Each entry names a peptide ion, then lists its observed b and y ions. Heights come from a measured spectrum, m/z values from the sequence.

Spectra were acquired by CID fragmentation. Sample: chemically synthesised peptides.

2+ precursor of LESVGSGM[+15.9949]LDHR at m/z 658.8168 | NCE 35
243.134 / 13 <b2>
312.178 / 51 <y2>
330.166 / 10 <b3>
416.193 / 2 <y7 2+>
427.205 / 7 <y3>
429.234 / 7 <b4>
444.703 / 13 <y8 2+>
486.256 / 2 <b5>
494.237 / 17 <y9 2+>
537.753 / 100 <y10 2+>
540.289 / 10 <y4>
573.288 / 3 <b6>
602.275 / 14 <y11 2+>
630.309 / 4 <b7>
687.324 / 5 <y5>
744.346 / 25 <y6>
777.345 / 3 <b8>
831.378 / 23 <y7>
888.399 / 81 <y8>
890.429 / 4 <b9>
987.468 / 14 <y9>
1005.456 / 17 <b10>
1074.500 / 23 <y10>
1142.515 / 7 <b11>
1203.542 / 1 <y11>

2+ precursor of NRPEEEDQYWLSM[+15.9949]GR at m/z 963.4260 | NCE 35
271.151 / 1 <b2>
368.204 / 1 <b3>
379.176 / 1 <y3>
464.721 / 1 <y7 2+>
466.208 / 1 <y4>
497.247 / 12 <b4>
579.292 / 2 <y5>
581.244 / 1 <b9 2+>
586.264 / 1 <y9 2+>
626.289 / 13 <b5>
674.284 / 2 <b10 2+>
715.306 / 1 <y11 2+>
755.332 / 15 <b6>
765.371 / 4 <y6>
774.342 / 1 <b12 2+>
779.828 / 1 <y12 2+>
828.354 / 8 <y13 2+>
870.359 / 100 <b7>
906.404 / 1 <y14 2+>
928.435 / 5 <y7>
998.417 / 3 <b8>
1056.493 / 54 <y8>
1161.481 / 8 <b9>
1171.520 / 9 <y9>
1300.563 / 7 <y10>
1347.560 / 8 <b10>
1429.605 / 8 <y11>
1460.644 / 6 <b11>
1547.676 / 3 <b12>
1558.648 / 1 <y12>
1655.701 / 10 <y13>
1694.712 / 1 <b13>
1751.733 / 1 <b14>

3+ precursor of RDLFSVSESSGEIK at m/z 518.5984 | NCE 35
147.113 / 4 <y1>
193.113 / 1 <b3 2+>
195.123 / 1 <y3 2+>
260.197 / 26 <y2>
267.150 / 3 <y5 2+>
272.135 / 6 <b2>
310.164 / 9 <b5 2+>
359.698 / 38 <b6 2+>
375.187 / 15 <y7 2+>
385.219 / 24 <b3>
389.239 / 19 <y3>
403.214 / 63 <b7 2+>
418.703 / 83 <y8 2+>
446.261 / 52 <y4>
467.735 / 66 <b8 2+>
468.238 / 66 <y9 2+>
511.251 / 28 <b9 2+>
532.288 / 21 <b4>
533.293 / 49 <y5>
554.767 / 24 <b10 2+>
583.278 / 20 <b11 2+>
585.288 / 7 <y11 2+>
619.320 / 45 <b5>
620.325 / 100 <y6>
641.830 / 11 <y12 2+>
647.799 / 45 <b12 2+>
699.343 / 5 <y13 2+>
704.341 / 68 <b13 2+>
718.388 / 98 <b6>
749.368 / 48 <y7>
805.420 / 15 <b7>
836.400 / 66 <y8>
934.463 / 3 <b8>
935.468 / 2 <y9>
1022.500 / 1 <y10>
1294.591 / 1 <b12>

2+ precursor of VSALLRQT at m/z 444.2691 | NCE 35
187.108 / 22 <b2>
248.124 / 8 <y2>
258.145 / 15 <b3>
259.158 / 2 <y4 2+>
315.700 / 1 <y5 2+>
320.711 / 1 <b6 2+>
351.219 / 11 <y6 2+>
371.229 / 42 <b4>
384.740 / 38 <b7 2+>
394.735 / 6 <y7 2+>
404.225 / 55 <y3>
484.313 / 21 <b5>
517.309 / 100 <y4>
630.393 / 42 <y5>
640.414 / 25 <b6>
701.430 / 79 <y6>
768.473 / 17 <b7>
788.462 / 22 <y7>

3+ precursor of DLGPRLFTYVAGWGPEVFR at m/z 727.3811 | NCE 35
211.132 / 1 <y3 2+>
229.118 / 1 <b2>
270.150 / 1 <b5 2+>
275.653 / 1 <y4 2+>
286.140 / 1 <b3>
322.187 / 8 <y2>
324.179 / 4 <y5 2+>
352.690 / 1 <y6 2+>
383.193 / 1 <b4>
400.227 / 1 <b7 2+>
421.256 / 3 <y3>
445.730 / 17 <y7 2+>
450.751 / 1 <b8 2+>
474.240 / 7 <y8 2+>
509.759 / 6 <y9 2+>
532.282 / 10 <b9 2+>
539.294 / 1 <b5>
550.298 / 3 <y4>
559.293 / 5 <y10 2+>
581.816 / 18 <b10 2+>
617.335 / 28 <b11 2+>
647.351 / 76 <y5>
652.378 / 5 <b6>
691.349 / 2 <y12 2+>
704.373 / 100 <y6>
764.883 / 1 <y13 2+>
767.396 / 95 <b14 2+>
799.446 / 2 <b7>
821.425 / 1 <y14 2+>
890.452 / 30 <y7>
899.475 / 3 <y15 2+>
900.494 / 3 <b8>
947.473 / 47 <y8>
1018.510 / 16 <y9>
1033.055 / 1 <y18 2+>
1063.557 / 8 <b9>
1117.579 / 1 <y10>
1162.625 / 8 <b10>
1233.663 / 7 <b11>
1280.642 / 1 <y11>
1290.684 / 14 <b12>
1476.763 / 1 <b13>
1533.785 / 1 <b14>

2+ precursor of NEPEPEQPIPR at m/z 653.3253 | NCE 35
244.093 / 20 <b2>
272.172 / 14 <y2>
305.687 / 1 <y5 2+>
341.146 / 3 <b3>
370.208 / 1 <y6 2+>
385.256 / 1 <y3>
418.735 / 26 <y7 2+>
470.188 / 14 <b4>
482.309 / 22 <y4>
483.256 / 6 <y8 2+>
531.783 / 8 <y9 2+>
567.241 / 1 <b5>
596.304 / 4 <y10 2+>
610.367 / 10 <y5>
696.284 / 3 <b6>
739.410 / 1 <y6>
824.342 / 9 <b7>
836.462 / 100 <y7>
921.395 / 1 <b8>
965.505 / 5 <y8>
1034.479 / 11 <b9>
1062.558 / 99 <y9>
1131.532 / 1 <b10>

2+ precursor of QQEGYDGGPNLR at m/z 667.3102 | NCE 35
257.124 / 3 <b2>
288.203 / 6 <y2>
386.167 / 2 <b3>
402.246 / 1 <y3>
443.188 / 1 <b4>
446.220 / 1 <y8 2+>
474.730 / 1 <y9 2+>
499.299 / 32 <y4>
539.252 / 18 <y10 2+>
556.320 / 25 <y5>
606.252 / 3 <b5>
613.342 / 78 <y6>
721.279 / 9 <b6>
728.369 / 100 <y7>
778.300 / 1 <b7>
835.322 / 2 <b8>
891.432 / 13 <y8>
932.374 / 1 <b9>
948.453 / 30 <y9>
1046.417 / 1 <b10>
1077.496 / 22 <y10>
1159.501 / 3 <b11>
1205.555 / 1 <y11>